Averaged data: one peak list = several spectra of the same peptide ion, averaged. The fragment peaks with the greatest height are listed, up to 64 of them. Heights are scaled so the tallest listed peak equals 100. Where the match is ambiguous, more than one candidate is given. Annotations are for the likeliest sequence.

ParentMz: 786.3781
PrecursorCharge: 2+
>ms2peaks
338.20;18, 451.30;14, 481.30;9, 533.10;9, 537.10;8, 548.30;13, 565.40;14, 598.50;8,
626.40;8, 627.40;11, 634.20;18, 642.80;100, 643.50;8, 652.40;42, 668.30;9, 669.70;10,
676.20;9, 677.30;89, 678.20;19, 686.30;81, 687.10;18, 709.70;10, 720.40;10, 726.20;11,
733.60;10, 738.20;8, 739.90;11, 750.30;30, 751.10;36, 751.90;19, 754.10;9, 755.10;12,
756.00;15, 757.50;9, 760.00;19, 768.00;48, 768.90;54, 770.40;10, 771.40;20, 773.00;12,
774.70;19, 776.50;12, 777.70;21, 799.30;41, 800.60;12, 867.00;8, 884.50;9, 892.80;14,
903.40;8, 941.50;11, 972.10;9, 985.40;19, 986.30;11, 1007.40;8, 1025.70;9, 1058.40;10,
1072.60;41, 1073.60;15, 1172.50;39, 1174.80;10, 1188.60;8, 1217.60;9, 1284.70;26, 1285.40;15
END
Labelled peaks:
338.20: y2
451.30: y3
548.30: y4-NH3
565.40: y4
642.80: y10^2+
652.40: y5
686.30: y11^2+
777.70: p-H2O^2+
799.30: y6
903.40: b8-NH3
985.40: y7
986.30: y7 isotope
1007.40: b9
1072.60: y8
1073.60: y8 isotope
1217.60: b11-NH3
1284.70: y10
Possible identities:
  LSSPDSWFSNIYR [0.99]
Molecular formula: C72H102N18O22
Calculated monoisotopic mass: 1570.7416 Da
Bonds covered: 9 of 12
From protein: Putative ERAD-associated E3 ubiquitin-protein ligase component (SPBC28F2.08c, Q9USV0)

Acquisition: The sample comes from Schizosaccharomyces pombe. Tandem mass spectra were obtained by CID. The fragment scans are low resolution (about ±0.5 m/z).